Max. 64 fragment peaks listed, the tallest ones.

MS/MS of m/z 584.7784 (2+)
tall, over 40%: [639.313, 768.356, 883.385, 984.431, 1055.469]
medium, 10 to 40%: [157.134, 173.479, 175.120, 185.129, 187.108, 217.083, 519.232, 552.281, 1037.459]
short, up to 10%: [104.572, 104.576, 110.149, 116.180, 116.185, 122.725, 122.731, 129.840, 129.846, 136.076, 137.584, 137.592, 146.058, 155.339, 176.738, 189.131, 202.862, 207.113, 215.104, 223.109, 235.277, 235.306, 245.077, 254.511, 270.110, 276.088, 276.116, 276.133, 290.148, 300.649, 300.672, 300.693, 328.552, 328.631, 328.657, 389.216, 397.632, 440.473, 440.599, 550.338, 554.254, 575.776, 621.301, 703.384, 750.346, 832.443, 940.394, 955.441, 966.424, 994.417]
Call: IATDESYVDR 99%
Mods: none
Theoretical neutral mass: 1167.5408 Da
Precursor error: +1.3 ppm
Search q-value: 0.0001
Protein: Single-stranded DNA-binding protein (ssb, Q729X5)
Species: Nitratidesulfovibrio vulgaris
Measured neutral mass: 1167.542 Da
Peaks accounted for: 175.120 -> y1, 290.148 -> y2, 389.216 -> y3, 552.281 -> y4, 639.313 -> y5, 768.356 -> y6, 883.385 -> y7, 984.431 -> y8, 1055.469 -> y9, 185.129 -> b2, 621.301 -> y5-H2O, 750.346 -> y6-H2O, 966.424 -> y8-H2O, 1037.459 -> y9-H2O, 519.232 -> y9-H2O^2, 157.134 -> a2, 575.776 -> parent-H2O^2, 187.108 -> int(VD-CO), 215.104 -> int(VD), 217.083 -> int(TD), 245.077 -> int(DE), 136.076 -> imm Y

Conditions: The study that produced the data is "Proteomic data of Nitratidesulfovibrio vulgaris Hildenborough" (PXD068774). The specimen is from Nitratidesulfovibrio vulgaris str. Hildenborough. Sample conditions: strain: Hildenborough DSM 644; material: whole cell pellet; treatment: no sulfamethoxazole; dose: 0 µM; medium: hydrogen, acetate, sulfate; time: day 31, late stationary phase; extract: tryptic digest of crude extract. The proteins were cleaved with trypsin. Acquisition: HCD on Orbitrap Fusion.